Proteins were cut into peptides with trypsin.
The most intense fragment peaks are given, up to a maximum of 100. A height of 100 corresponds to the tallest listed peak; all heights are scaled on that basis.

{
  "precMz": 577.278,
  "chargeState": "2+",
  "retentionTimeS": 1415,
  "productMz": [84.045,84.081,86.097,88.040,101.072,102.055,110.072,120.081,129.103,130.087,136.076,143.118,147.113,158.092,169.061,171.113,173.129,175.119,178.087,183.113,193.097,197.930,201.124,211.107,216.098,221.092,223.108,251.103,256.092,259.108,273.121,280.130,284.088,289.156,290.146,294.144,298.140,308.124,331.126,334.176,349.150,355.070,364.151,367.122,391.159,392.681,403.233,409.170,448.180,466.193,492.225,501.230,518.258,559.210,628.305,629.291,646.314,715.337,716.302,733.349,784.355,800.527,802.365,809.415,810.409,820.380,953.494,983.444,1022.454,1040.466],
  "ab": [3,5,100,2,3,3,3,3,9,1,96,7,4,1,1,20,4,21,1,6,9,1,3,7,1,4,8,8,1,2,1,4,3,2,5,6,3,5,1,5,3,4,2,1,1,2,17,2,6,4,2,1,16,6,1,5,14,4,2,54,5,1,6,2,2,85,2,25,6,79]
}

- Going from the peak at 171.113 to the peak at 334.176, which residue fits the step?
  Delta = 163.063; match: tyrosine (Y) (residue mass 163.063).

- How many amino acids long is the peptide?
  10 residues.

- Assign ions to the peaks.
  175.119  y1
290.146  y2
403.233  y3
518.258  y4
646.314  y5
733.349  y6
820.380  y7
983.444  y8
492.225  y8²⁺
1040.466  y9
171.113  b2
334.176  b3
158.092  y1-NH3
273.121  y2-NH3
501.230  y4-NH3
628.305  y5-H2O
629.291  y5-NH3
715.337  y6-H2O
802.365  y7-H2O
1022.454  y9-H2O
143.118  a2
193.097  internal-GY-CO
216.098  internal-SQ
221.092  internal-GY
223.108  internal-YS-CO
251.103  internal-YS
308.124  internal-GYS
331.126  internal-SQD
466.193  internal-YSSQ
84.045  Imm-Q-NH3
86.097  Imm-L/I
88.040  Imm-D
101.072  Imm-Q
136.076  Imm-Y

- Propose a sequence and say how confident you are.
  IGYSSQDLDR (almost certain, 99%)